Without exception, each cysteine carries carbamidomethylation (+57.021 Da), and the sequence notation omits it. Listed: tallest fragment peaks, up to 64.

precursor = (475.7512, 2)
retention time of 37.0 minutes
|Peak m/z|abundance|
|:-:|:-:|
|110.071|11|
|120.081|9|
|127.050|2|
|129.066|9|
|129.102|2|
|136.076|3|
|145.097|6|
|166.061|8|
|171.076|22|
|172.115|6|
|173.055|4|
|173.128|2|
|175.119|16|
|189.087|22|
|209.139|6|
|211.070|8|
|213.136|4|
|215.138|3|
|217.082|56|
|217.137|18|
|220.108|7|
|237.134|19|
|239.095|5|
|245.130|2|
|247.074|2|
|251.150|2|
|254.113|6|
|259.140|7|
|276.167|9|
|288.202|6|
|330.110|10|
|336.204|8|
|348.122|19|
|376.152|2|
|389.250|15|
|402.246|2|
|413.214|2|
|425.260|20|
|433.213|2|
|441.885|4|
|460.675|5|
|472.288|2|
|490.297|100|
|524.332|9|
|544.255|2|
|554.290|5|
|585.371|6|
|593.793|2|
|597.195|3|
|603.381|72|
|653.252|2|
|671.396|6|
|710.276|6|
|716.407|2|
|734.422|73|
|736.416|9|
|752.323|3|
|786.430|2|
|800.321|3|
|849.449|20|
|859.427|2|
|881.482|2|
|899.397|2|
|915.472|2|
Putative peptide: TDMLTLTR (confidence 99%)
PTMs: none
Calculated monoisotopic mass: 949.4903 Da
Error: -2.5 ppm
Protein's organism: Homo sapiens
Precursor neutral mass: 949.488 Da
Residues whose order the peaks leave open: none
Peaks accounted for:
490.30 y4
734.42 y6
603.38 y5
217.08 b2
189.09 a2
849.45 y7
348.12 b3
217.14 internal-ML-CO
175.12 y1
389.25 y3
330.11 b3-H2O
276.17 y2
259.14 y2-NH3
585.37 y5-H2O
215.14 internal-LT
716.41 y6-H2O
247.07 internal-DM
245.13 internal-ML
472.29 y4-H2O

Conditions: Sample: Homo sapiens. Precursor fragmentation: HCD.